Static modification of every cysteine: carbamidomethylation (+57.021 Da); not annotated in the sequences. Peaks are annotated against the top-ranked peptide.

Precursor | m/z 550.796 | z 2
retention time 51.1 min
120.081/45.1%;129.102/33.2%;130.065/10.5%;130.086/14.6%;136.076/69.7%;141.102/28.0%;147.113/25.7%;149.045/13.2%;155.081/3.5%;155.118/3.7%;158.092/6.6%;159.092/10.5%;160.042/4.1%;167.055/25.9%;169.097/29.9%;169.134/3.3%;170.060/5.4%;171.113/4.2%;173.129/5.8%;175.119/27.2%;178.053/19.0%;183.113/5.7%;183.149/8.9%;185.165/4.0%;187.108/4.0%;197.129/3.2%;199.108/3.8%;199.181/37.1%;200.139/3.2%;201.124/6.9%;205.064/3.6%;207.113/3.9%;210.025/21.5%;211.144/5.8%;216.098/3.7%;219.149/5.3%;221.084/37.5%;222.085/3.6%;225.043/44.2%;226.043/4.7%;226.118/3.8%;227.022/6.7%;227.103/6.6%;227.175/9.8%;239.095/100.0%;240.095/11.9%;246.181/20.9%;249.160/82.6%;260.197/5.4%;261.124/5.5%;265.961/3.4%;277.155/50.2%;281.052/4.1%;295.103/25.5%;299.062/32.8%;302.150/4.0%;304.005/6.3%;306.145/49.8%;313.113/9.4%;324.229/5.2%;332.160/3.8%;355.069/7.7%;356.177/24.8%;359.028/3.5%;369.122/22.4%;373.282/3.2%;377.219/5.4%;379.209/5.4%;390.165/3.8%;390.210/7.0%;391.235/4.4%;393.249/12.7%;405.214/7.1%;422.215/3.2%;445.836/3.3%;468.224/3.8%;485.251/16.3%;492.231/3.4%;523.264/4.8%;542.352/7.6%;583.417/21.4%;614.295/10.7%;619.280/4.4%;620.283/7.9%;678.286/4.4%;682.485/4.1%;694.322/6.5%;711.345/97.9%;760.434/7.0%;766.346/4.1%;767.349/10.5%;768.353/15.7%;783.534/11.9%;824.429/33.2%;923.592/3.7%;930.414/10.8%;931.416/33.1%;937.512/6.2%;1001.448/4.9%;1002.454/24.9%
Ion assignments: 175.119 y(1), 485.251 y(3), 614.295 y(4), 711.345 y(5), 356.177 y(5)++, 824.429 y(6), 937.512 y(7), 277.155 b(2), 158.092 y(1)-NH3, 468.224 y(3)-NH3, 694.322 y(5)-NH3, 249.160 a(2), 324.229 LLP internal, 390.165 PEY internal, 120.081 imm(F), 136.076 imm(Y)
Potential peptides:
#1 YLLPEYFR	99%
PTMs: none
Calculated mass: 1099.5702 Da
Taxon: Homo sapiens
Measured neutral mass: 1099.577 Da
Residues whose order the peaks leave open: Y6-F7
Likely interfering peptide: LGM[+15.9949]TVPLILK/2 at m/z 550.84, with 147.113 y(1), 171.113 b(2), 260.197 y(2), 373.282 y(3), 583.417 y(5), 682.485 y(6), 783.534 y(7)

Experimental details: The sample derives from Homo sapiens. Recorded for this sample: material: oocyte (single cell); time: germinal vesicle stage; treatment: none (immature). enzyme=trypsin. Which instrument and fragmentation? Q Exactive HF and HCD.